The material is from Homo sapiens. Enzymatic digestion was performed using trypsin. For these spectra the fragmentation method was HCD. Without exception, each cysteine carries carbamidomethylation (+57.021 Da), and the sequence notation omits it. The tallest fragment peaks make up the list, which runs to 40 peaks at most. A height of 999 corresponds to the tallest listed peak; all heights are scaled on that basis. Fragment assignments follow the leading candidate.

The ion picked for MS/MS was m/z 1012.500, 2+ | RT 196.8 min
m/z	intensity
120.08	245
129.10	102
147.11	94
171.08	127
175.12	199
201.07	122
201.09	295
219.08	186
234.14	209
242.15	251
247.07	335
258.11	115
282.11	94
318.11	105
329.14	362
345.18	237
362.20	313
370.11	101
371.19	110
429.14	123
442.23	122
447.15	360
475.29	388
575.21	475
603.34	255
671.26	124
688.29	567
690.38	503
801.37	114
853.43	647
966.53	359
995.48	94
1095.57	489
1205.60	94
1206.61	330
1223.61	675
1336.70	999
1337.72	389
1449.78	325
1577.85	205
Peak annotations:
| m/z | ion |
|---|---|
| 147.11 | y1 +K |
| 234.14 | y2 +S |
| 362.20 | y3 +Q |
| 475.29 | y4 +I |
| 603.34 | y5 +Q |
| 690.38 | y6 +S |
| 853.43 | y7 +Y |
| 966.53 | y8 +I |
| 1095.57 | y9 +E |
| 1223.61 | y10 +Q |
| 1336.70 | y11 +I |
| 1449.78 | y12 +I |
| 1577.85 | y13 +Q |
| 247.07 | b2 +N(+0.98)M |
| 318.11 | b3 +A |
| 447.15 | b4 +E |
| 575.21 | b5 +Q |
| 688.29 | b6 +I |
| 801.37 | b7 +I |
| 129.10 | y1-H2O |
| 345.18 | y3-NH3 |
| 1205.60 | y10-H2O |
| 1206.61 | y10-NH3 |
| 429.14 | b4-H2O |
| 671.26 | b6-NH3 |
| 219.08 | a2 |
| 201.09 | internal AE |
| 242.15 | internal QI |
| 258.11 | internal EQ |
| 329.14 | internal AEQ |
| 371.19 | internal EQI |
| 442.23 | internal AEQI |
Assignment: N(+0.98)MAEQIIQEIYSQIQSK
Probability: 0.99
Lower-ranked matches: nothing close
Modifications: deamidation on N1 | Monoisotopic mass: 2022.9932 Da | Matched intensity: 88% | Measured neutral mass: 2022.985 Da | Order not shown by the fragments: N1-M2